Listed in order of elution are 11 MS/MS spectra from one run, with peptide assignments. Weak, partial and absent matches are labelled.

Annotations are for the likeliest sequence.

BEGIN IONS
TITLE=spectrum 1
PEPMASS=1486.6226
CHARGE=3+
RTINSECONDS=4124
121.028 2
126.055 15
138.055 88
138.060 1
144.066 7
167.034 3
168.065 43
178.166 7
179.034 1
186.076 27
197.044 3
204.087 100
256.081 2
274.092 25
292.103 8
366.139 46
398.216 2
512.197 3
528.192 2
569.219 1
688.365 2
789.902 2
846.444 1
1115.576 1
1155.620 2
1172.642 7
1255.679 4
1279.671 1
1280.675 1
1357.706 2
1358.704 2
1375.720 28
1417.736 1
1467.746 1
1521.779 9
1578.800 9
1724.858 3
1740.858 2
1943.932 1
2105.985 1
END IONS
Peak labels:
- 398.22: y3 +HNK
- 846.44: y7
- 138.06: oxonium HexNAc fragment
- 144.07: oxonium HexNAc fragment
- 168.07: oxonium HexNAc-2H2O
- 186.08: oxonium HexNAc-H2O
- 204.09: oxonium HexNAc
- 274.09: oxonium NeuAc-H2O
- 292.10: oxonium NeuAc
- 366.14: oxonium HexHexNAc
- 512.20: oxonium HexHexNAcFuc
- 528.19: oxonium Hex2HexNAc
- 688.37: Y1^2
- 789.90: Y2^2
- 1172.64: Y0
- 1375.72: Y1
- 1521.78: Y1+Fuc
- 1578.80: Y2
- 1724.86: Y2+Fuc
- 1740.86: Y3
Suggested sequence: LVNSTFLHNK carrying about 3285 Da of N-glycan of unsettled composition
Probability correct: 0.90
Measured neutral mass: 4456.846 Da

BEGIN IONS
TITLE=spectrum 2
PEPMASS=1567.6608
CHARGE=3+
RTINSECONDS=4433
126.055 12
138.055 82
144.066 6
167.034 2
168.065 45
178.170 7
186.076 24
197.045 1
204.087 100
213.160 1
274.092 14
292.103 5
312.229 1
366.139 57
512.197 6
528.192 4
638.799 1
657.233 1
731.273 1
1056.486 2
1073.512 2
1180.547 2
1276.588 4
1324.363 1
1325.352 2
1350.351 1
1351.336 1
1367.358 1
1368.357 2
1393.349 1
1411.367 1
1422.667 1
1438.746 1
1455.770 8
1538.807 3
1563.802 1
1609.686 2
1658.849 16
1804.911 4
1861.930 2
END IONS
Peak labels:
- 1073.51: y10
- 213.16: b2 +VL
- 312.23: b3 +V
- 1056.49: y10-NH3
- 138.06: oxonium HexNAc fragment
- 144.07: oxonium HexNAc fragment
- 168.07: oxonium HexNAc-2H2O
- 186.08: oxonium HexNAc-H2O
- 204.09: oxonium HexNAc
- 274.09: oxonium NeuAc-H2O
- 292.10: oxonium NeuAc
- 366.14: oxonium HexHexNAc
- 512.20: oxonium HexHexNAcFuc
- 528.19: oxonium Hex2HexNAc
- 657.23: oxonium HexHexNAcNeuAc
- 1455.77: Y0
- 1658.85: Y1
- 1804.91: Y1+Fuc
- 1861.93: Y2
Suggested sequence: VLVAPPSEEANTTK, glycosylated (about 3244 Da of glycan, composition uncertain), taking the precursor as the M+1 isotope peak
Probability correct: 0.90
Measured neutral mass: 4699.961 Da

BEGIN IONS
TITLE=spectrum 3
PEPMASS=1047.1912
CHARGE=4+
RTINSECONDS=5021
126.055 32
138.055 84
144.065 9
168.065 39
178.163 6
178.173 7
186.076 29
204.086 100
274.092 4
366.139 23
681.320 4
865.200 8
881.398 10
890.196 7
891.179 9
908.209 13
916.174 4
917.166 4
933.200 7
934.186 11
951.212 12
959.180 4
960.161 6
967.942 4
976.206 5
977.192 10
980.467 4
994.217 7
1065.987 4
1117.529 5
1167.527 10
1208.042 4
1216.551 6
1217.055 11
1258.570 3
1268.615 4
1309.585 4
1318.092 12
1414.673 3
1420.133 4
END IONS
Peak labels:
- 681.32: y5
- 881.40: y7 +AE
- 980.47: y8 +V
- 1117.53: y9 +H
- 1065.99: y19^2
- 138.06: oxonium HexNAc fragment
- 144.07: oxonium HexNAc fragment
- 168.07: oxonium HexNAc-2H2O
- 186.08: oxonium HexNAc-H2O
- 204.09: oxonium HexNAc
- 366.14: oxonium HexHexNAc
- 1216.55: Y0^2
- 1318.09: Y1^2
- 1217.06: Y0^2 iso1
Suggested sequence: SDVPNTSPNSTSQHVAEFETER plus an N-glycan near 1753 Da; its composition is open, taking the precursor as the M+1 isotope peak
Probability correct: 0.90
Measured neutral mass: 4184.736 Da

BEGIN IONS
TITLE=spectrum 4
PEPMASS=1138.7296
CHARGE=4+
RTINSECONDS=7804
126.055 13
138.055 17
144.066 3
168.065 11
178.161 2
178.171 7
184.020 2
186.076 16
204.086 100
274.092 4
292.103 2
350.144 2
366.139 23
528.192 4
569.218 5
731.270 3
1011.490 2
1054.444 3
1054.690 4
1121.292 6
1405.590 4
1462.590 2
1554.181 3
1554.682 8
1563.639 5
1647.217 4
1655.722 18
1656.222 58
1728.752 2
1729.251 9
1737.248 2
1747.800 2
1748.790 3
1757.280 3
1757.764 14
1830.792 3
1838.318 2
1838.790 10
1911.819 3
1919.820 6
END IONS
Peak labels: none made
Suggested sequence: none found
Measured neutral mass: 4550.889 Da

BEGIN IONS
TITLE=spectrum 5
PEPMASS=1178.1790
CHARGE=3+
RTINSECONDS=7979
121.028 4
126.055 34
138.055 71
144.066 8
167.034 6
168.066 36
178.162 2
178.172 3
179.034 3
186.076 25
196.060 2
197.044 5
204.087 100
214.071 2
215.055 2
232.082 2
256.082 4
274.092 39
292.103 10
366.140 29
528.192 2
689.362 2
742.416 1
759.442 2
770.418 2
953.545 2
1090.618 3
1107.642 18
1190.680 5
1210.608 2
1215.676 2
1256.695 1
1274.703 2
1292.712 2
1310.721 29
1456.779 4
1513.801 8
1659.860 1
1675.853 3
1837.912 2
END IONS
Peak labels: none made
Suggested sequence: unidentified
Measured neutral mass: 3531.515 Da

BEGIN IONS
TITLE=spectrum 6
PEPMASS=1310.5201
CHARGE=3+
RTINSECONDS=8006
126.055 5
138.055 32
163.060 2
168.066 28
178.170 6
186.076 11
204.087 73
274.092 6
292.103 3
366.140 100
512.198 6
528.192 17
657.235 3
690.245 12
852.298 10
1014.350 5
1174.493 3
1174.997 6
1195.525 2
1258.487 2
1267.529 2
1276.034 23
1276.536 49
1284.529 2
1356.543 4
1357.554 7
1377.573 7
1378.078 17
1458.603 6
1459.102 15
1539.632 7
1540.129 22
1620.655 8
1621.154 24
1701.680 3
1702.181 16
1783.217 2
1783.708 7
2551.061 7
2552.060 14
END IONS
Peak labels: none made
Suggested sequence: not identified
Measured neutral mass: 3928.538 Da

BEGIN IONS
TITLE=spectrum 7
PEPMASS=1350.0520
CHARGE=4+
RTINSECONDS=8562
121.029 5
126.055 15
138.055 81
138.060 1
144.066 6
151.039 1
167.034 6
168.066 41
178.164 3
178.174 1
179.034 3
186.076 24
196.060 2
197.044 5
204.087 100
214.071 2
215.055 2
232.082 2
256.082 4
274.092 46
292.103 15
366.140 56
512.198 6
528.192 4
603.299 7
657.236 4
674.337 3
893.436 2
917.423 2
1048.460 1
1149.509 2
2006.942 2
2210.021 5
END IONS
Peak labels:
- 603.30: y5
- 674.34: y6 +A
- 917.42: y8 +NE
- 1048.46: y9 +M
- 1149.51: y10 +T
- 138.06: oxonium HexNAc fragment
- 144.07: oxonium HexNAc fragment
- 168.07: oxonium HexNAc-2H2O
- 186.08: oxonium HexNAc-H2O
- 204.09: oxonium HexNAc
- 274.09: oxonium NeuAc-H2O
- 292.10: oxonium NeuAc
- 366.14: oxonium HexHexNAc
- 512.20: oxonium HexHexNAcFuc
- 528.19: oxonium Hex2HexNAc
- 657.24: oxonium HexHexNAcNeuAc
- 2006.94: Y0
- 2210.02: Y1
Suggested sequence: AVISMLNETMNEAPEETK plus an N-glycan near 3389 Da; its composition is open, taking the precursor as the M+1 isotope peak
Probability correct: 0.90
Measured neutral mass: 5396.179 Da

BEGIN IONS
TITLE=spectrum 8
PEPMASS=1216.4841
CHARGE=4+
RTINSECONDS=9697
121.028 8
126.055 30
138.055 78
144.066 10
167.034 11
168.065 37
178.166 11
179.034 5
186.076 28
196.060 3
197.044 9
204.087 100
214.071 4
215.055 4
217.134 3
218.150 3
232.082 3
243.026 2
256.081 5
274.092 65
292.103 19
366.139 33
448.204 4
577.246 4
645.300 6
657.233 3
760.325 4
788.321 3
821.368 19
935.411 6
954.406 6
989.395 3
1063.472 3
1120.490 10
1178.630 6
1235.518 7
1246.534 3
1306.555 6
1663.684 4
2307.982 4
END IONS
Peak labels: none made
Suggested sequence: no confident match
Measured neutral mass: 4861.907 Da

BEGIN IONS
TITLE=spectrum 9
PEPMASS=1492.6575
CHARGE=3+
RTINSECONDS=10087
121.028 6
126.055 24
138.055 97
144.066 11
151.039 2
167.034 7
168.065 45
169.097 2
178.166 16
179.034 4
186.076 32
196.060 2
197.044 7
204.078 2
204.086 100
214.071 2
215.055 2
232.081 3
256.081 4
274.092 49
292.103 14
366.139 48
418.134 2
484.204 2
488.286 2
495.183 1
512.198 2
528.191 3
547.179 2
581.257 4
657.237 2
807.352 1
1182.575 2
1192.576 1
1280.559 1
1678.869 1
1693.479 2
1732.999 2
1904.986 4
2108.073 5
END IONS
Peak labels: none made
Suggested sequence: no reliable match
Measured neutral mass: 4474.951 Da

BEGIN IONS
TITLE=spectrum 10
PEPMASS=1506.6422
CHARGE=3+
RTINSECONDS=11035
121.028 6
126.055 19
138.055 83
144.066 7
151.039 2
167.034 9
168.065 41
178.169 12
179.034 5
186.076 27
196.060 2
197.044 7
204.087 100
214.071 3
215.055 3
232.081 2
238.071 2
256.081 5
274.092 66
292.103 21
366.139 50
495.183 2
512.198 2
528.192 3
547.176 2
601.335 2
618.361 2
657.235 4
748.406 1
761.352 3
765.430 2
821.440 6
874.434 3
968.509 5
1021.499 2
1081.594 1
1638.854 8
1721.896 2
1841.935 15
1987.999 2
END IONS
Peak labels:
- 618.36: y5
- 765.43: y6 +F
- 761.35: b7
- 874.43: b8 +I
- 1021.50: b9 +F
- 601.34: y5-NH3
- 748.41: y6-NH3
- 138.06: oxonium HexNAc fragment
- 144.07: oxonium HexNAc fragment
- 168.07: oxonium HexNAc-2H2O
- 186.08: oxonium HexNAc-H2O
- 204.09: oxonium HexNAc
- 274.09: oxonium NeuAc-H2O
- 292.10: oxonium NeuAc
- 366.14: oxonium HexHexNAc
- 512.20: oxonium HexHexNAcFuc
- 528.19: oxonium Hex2HexNAc
- 657.24: oxonium HexHexNAcNeuAc
- 1638.85: Y0
- 1841.94: Y1
- 1988.00: Y1+Fuc
Suggested sequence: MTQESALIFPFLNK carrying about 2879 Da of N-glycan of unsettled composition
Probability correct: 0.90
Measured neutral mass: 4516.905 Da

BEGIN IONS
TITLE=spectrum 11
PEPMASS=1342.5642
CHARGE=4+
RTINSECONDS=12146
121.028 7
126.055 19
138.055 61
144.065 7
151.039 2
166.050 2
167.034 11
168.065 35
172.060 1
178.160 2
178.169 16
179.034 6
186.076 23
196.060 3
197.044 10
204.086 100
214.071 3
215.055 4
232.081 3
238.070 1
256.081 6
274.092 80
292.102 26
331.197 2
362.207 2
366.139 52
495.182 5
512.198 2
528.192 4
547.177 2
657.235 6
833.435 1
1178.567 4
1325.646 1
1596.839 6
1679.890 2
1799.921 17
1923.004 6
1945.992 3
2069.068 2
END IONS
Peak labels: none made
Suggested sequence: unknown
Measured neutral mass: 5366.228 Da

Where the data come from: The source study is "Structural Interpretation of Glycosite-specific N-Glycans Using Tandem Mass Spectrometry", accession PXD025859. Proteins reduced (DTT), alkylated (iodoacetamide), trypsin digested twice, desalted on C18/HLB; intact glycopeptides enriched by Oasis MAX and/or ZIC-HILIC in different orders; some treated with exoglycosidases; LC-MS/MS on Orbitrap Fusion Lumos with stepped collision energy. Protein digestion was performed with trypsin. Spectra were acquired by HCD fragmentation; the instrument was Orbitrap Fusion Lumos.